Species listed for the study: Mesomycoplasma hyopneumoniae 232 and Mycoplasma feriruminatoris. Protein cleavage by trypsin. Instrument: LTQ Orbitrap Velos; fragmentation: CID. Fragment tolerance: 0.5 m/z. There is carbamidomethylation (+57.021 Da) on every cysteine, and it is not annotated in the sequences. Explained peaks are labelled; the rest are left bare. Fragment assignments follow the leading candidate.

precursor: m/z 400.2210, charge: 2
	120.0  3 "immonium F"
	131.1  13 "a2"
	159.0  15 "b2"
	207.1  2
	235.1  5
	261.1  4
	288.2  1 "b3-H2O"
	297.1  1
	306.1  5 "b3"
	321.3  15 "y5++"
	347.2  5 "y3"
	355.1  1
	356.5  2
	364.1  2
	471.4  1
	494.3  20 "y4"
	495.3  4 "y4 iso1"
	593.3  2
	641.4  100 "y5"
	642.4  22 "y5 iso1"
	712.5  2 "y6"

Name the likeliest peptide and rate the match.
SAFFSLK, 99%

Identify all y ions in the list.
y3, y4, y5 and y6.

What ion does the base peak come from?
m/z 641.4 is identified as y5, representing the last 5 residues (FFSLK), charge 1+.

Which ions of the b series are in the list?
b2 and b3.